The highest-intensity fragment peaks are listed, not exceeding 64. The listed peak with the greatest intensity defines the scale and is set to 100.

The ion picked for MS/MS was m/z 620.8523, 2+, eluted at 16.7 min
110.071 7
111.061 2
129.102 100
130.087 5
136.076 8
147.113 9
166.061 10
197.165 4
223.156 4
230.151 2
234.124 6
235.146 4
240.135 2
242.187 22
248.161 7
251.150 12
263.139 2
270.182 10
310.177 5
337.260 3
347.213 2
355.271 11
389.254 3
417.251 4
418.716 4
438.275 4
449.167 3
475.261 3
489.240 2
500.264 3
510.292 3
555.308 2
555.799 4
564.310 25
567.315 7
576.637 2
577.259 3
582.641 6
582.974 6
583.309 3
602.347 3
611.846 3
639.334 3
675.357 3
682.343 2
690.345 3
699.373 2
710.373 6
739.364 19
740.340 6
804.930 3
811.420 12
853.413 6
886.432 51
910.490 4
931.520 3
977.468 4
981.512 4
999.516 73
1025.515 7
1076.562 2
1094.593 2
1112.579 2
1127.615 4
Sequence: IKIFGDEKYK, 99%
Modifications: none
Theoretical neutral mass: 1239.6863 Da
Bond coverage: 9 of 9
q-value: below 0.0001
Neutral mass: 1239.690 Da
Labelled peaks: 129.102 y1-H2O, 130.087 y1-NH3, 136.076 imm(Y), 147.113 y1, 242.187 b2, 310.177 y2, 337.260 b3-H2O, 355.271 b3, 389.254 internal-KIF, 438.275 y3, 449.167 internal-FGDE, 500.264 y8++, 555.308 y9-H2O++, 555.799 y9-NH3++, 564.310 y9++, 567.315 y4, 611.846 parent-H2O++, 682.343 y5, 739.364 y6, 886.432 y7, 931.520 b8, 981.512 y8-H2O, 999.516 y8, 1094.593 b9, 1127.615 y9
Probably co-isolated: IHGTKPTVDVTAEYVTK, 3+, precursor 620.34. Ions: 248.161 y2, 251.150 b2, 510.292 y4, 639.334 y5, 710.373 y6, 811.420 y7, 910.490 y8, 1025.515 y9

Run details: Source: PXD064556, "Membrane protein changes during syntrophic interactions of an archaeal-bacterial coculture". The study covers Nitratidesulfovibrio vulgaris str. Hildenborough and Methanococcus maripaludis S2. Sample details: treatment: monoculture; material: whole cells; medium: CCMA medium, anaerobic, 37 °C; time: stationary phase. Proteins were subjected to digestion with trypsin. Acquisition details: instrument Orbitrap Exploris 480, fragmentation HCD.